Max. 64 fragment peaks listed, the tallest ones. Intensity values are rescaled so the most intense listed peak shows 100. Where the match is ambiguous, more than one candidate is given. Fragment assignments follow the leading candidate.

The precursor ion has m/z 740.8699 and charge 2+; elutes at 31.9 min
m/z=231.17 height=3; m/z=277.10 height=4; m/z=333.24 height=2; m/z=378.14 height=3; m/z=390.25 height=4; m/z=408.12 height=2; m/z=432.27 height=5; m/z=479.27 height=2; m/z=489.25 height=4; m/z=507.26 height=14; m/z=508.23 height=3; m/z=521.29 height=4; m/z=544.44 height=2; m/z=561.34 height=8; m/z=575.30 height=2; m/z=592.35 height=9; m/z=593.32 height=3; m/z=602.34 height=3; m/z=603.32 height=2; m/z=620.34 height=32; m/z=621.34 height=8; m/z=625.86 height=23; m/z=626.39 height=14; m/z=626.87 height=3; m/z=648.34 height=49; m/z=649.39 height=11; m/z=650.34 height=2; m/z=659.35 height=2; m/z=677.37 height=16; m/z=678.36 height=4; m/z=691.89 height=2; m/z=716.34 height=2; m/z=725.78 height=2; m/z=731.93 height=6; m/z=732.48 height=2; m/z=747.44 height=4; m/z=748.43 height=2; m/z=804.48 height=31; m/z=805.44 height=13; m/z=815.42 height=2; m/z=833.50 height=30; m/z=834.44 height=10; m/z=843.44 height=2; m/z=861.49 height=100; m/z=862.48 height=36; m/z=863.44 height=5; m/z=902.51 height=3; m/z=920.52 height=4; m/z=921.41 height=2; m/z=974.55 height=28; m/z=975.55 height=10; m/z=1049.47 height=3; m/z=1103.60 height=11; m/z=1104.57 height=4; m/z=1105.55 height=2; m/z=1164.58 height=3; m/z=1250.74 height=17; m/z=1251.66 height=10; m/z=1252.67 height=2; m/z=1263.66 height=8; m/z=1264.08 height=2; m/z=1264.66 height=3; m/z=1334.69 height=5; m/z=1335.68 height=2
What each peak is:
ion	m/z
y4+	432.27
y5+	561.34
y6+	648.34
y7+	747.44
y8+	804.48
y9+	861.49
y10+	974.55
y11+	1103.60
y12+	1250.74
y12++	625.86
b2+	231.17
b3+	378.14
b4+	507.26
b5+	620.34
b6+	677.37
b8+	833.50
b9+	920.52
b10+	1049.47
b11+	1164.58
b12+	1263.66
b13+	1334.69
y9-H2O+	843.44
b4-H2O+	489.25
b5-H2O+	602.34
b6-H2O+	659.35
b7-H2O+	716.34
b8-H2O+	815.42
b9-H2O+	902.51
a4+	479.27
a5+	592.35
parent-H2O++	731.93
b4+ iso1	508.23
b5+ iso1	621.34
b6+ iso1	678.36
y7+ iso1	748.43
y8+ iso1	805.44
b8+ iso1	834.44
y9+ iso1	862.48
b9+ iso1	921.41
y10+ iso1	975.55
y11+ iso1	1104.57
y12+ iso1	1251.66
b13+ iso1	1335.68
First choice: VMFEIGGVSEDVAK (prob. 99%)
Modified residues: none
Monoisotopic mass: 1479.7279 Da
Mass error: -1.8 ppm
Explained intensity: 87%
Bond coverage: 12 of 13
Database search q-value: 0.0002
Taxon: Bifidobacterium longum
Precursor neutral mass: 1479.725 Da

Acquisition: Species listed for the study: Bifidobacterium longum subsp. infantis and Bifidobacterium longum subsp. infantis ATCC 15697 = JCM 1222 = DSM 20088. Sample details: strain: ATCC 15697 (UMA 272); material: cells; medium: modified MRS with L-cysteine 0.03% only; time: mid-exponential phase. Digest: trypsin. Spectrometer: Orbitrap Fusion. MS2 resolution: low (0.5 m/z tolerance).